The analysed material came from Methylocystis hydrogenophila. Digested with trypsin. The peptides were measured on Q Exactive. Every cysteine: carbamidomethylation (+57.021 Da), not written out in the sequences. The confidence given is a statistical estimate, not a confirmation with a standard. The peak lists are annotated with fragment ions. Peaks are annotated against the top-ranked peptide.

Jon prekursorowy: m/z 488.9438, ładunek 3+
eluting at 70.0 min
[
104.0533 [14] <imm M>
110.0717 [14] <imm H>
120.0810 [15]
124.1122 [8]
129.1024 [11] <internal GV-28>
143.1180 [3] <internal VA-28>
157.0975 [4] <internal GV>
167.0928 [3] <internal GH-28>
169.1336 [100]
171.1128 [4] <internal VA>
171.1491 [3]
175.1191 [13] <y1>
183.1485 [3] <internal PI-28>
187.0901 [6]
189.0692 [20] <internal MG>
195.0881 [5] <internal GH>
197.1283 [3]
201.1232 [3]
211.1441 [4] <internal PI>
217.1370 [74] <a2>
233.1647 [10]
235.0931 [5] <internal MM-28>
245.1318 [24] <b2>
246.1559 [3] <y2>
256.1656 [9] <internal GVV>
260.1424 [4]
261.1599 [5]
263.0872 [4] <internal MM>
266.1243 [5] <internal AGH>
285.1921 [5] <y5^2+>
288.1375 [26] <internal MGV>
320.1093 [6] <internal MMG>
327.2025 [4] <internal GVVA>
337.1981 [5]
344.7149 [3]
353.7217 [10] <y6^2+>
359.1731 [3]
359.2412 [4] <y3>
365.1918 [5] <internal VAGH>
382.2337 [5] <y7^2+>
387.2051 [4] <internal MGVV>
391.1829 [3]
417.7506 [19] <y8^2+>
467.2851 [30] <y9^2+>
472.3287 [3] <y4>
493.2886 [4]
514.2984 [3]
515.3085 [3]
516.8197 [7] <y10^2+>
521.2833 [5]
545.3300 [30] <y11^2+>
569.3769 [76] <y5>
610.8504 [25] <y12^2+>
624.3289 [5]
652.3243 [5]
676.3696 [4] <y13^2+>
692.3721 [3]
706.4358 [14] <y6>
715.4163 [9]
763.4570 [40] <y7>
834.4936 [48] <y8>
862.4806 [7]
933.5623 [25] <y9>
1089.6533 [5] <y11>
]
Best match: LMMGVVAGHPILAR (confidence 99%)
Molecular formula: C65H113N19O15S2; Intensity explained: 74%; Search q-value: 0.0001; Protein match: 3-phosphoshikimate 1-carboxyvinyltransferase (aroA, A0ABX6EFB3); Residues: 110-123; Measured neutral mass: 1463.810 Da; Order not fixed by the main ion series: none